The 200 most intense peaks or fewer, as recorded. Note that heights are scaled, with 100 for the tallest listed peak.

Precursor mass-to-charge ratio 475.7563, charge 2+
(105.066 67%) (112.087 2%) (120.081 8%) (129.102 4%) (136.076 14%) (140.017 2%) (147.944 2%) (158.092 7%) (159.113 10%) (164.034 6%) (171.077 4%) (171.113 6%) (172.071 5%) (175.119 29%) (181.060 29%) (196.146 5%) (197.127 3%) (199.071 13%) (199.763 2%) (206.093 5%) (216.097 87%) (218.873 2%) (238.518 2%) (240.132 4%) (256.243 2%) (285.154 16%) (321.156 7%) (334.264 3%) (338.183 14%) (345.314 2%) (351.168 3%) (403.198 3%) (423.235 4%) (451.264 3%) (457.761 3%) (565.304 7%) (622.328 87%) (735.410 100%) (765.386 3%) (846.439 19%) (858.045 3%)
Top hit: SQLGNLYR (95%)
Modifications: none; Elemental formula: C41H67N13O13; Bond coverage: 6 of 7; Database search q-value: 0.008; Source protein: Nuclear transport factor 2 (DASC09_054210, A0AAV5QTQ3); Residues: 26-33; Neutral mass: 949.498 Da; Residues the ladder does not order: S1-Q2
Fragment matches:
175.119  y(1)+
338.183  y(2)+
451.264  y(3)+
565.304  y(4)+
622.328  y(5)+
735.410  y(6)+
216.097  b(2)+
158.092  y(1)-NH3+
321.156  y(2)-NH3+
846.439  y(7)-NH3+
199.071  b(2)-NH3+
171.113  internal LG
172.071  internal GN
285.154  internal LGN
112.087  imm. R-NH3
136.076  imm. Y

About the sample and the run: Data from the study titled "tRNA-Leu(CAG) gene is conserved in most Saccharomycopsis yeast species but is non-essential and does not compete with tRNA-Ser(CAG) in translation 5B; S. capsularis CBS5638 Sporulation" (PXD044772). Sampled organism(s): Saccharomycopsis capsularis. Recorded for this sample: strain: CBS5638; material: cells; treatment: sporulation; time: 24 days; medium: YM agar. The digest was prepared with trypsin. The experiment used Q Exactive as its mass spectrometer. The software merged each recognised isotope cluster into one peak at charge 1.